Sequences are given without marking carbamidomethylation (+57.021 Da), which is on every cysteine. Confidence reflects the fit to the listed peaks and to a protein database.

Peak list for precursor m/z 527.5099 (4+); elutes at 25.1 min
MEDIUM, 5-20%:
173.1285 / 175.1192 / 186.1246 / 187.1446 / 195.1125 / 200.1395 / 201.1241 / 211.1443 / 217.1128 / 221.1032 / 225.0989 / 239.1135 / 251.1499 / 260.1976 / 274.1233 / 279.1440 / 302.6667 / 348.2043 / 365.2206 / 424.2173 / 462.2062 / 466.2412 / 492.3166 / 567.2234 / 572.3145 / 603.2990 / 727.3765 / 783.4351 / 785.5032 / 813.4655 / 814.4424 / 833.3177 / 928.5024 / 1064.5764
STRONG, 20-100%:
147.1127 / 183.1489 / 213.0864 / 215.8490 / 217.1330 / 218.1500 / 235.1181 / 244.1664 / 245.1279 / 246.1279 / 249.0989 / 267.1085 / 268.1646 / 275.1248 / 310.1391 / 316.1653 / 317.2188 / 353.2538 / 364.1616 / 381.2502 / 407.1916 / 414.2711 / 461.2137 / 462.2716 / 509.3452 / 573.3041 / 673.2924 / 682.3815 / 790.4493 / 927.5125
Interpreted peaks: 267.11 -> b2, 462.27 -> y4, 407.19 -> PPPD internal, 364.16 -> b3, 218.15 -> y2, 147.11 -> y1, 461.21 -> b4, 249.10 -> b2-H2O, 673.29 -> b6, 927.51 -> y8, 790.45 -> y7, 310.14 -> PPD internal, 573.30 -> y5-NH3, 316.17 -> PFA internal, 365.22 -> y3, 466.24 -> HSLQ internal, 239.11 -> a2, 348.20 -> PIH internal, 200.14 -> y2-H2O, 567.22 -> PPPDC internal, 1064.58 -> y9, 201.12 -> y2-NH3, 833.32 -> b7
Potential peptides:
#1 (ac)-SHPPPDCPIHHSLQPFAK (confidence 0.99)
Modifications: acetylation on the N-terminus; Molecular formula: C95H139N27O26S; Error: -0.0 ppm; Backbone bonds with an ion: 12 of 17; Taxon: Echinococcus multilocularis; Neutral mass: 2106.010 Da; Order not fixed by the main ion series: S1-H2, P5-D6, P8-I9, S12-Q14

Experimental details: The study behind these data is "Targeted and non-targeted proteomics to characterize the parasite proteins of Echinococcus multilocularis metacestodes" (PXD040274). The material is from Echinococcus multilocularis. The sample: material: metacestode vesicle tissue; method: nanoLC C18, Q Exactive, data-dependent label-free. For digestion, trypsin was used. Fragment ions were generated by HCD.